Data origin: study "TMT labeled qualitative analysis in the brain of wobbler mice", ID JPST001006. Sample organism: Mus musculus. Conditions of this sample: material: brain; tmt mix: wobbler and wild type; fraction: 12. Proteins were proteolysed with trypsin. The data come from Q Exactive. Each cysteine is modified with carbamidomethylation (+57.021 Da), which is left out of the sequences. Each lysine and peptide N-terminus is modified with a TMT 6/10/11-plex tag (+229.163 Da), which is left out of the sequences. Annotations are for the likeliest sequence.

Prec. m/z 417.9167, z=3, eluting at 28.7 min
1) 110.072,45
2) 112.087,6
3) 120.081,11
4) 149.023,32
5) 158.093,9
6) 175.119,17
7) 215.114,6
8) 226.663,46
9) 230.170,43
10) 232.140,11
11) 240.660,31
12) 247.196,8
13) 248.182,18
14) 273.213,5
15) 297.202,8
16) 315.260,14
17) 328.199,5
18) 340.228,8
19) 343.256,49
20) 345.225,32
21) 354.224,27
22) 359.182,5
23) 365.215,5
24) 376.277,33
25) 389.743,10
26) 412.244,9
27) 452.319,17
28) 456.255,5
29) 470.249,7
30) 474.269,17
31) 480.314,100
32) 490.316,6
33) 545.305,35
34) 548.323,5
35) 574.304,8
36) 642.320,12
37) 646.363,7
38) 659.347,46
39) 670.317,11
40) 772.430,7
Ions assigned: 480.31 b2 | 343.26 b1 | 659.35 y6 | 110.07 imm H | 230.17 tag ion | 545.31 y5 | 345.23 y3 | 240.66 b2^2 | 354.22 b4^2 | 452.32 a2 | 474.27 y4 | 175.12 y1 | 315.26 a1 | 642.32 y6-NH3 | 232.14 y2 | 389.74 b5^2 | 412.24 precursor-NH3^3 | 158.09 y1-NH3 | 297.20 b3^2 | 772.43 y7 | 215.11 y2-NH3 | 112.09 imm R-NH3 | 328.20 y3-NH3 | 456.26 y4-H2O
Top candidate: LHLNAELGR
Chance of being right: 99%
PTMs: only the fixed ones | Precursor error: -1.2 ppm | Share of listed intensity explained: 72% | Bond coverage: 8 of 8 | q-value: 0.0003 | Protein match: SPRY domain containing 3 (Spryd3, E9Q9B3) | Protein positions: 197-205 | Taxon: Mus musculus | Neutral mass: 1250.728 Da | Stretches of unproven order: none